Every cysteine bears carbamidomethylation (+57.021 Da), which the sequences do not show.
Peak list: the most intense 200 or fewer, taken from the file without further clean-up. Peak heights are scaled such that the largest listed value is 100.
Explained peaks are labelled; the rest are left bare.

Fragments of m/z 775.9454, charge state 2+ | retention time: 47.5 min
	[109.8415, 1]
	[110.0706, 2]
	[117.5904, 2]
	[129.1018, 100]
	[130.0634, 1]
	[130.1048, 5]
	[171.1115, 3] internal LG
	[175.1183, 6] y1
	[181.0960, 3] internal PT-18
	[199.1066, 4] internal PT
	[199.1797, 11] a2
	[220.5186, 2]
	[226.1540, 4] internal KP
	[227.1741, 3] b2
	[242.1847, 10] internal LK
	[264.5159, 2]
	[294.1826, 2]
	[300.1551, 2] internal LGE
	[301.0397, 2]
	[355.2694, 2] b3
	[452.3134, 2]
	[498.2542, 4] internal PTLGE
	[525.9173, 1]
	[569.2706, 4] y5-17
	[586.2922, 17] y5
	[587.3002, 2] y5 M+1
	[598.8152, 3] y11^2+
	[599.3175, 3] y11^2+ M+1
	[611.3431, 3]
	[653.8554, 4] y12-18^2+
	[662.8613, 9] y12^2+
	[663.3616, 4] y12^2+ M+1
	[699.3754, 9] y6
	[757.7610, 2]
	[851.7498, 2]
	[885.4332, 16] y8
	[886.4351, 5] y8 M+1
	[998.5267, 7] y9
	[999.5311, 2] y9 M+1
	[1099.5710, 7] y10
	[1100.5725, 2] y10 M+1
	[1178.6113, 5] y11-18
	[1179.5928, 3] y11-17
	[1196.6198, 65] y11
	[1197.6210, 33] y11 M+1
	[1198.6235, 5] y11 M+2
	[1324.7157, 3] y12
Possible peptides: {"ILKPTLGEIPGQER": "very strong"}
Elemental formula: C69H119N19O21
Calculated monoisotopic mass: 1549.8828 Da
Error: -4.2 ppm
Explained intensity: 67%
Cleavages seen: 8 of 13
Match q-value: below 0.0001
Organism: Nitrospira moscoviensis
Order not shown by the fragments: G7-E8, P10-E13

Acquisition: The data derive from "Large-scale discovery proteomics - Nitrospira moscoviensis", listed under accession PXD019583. The sample under study is from Nitrospira moscoviensis. Digestion enzyme: trypsin. Acquisition was done on Q Exactive.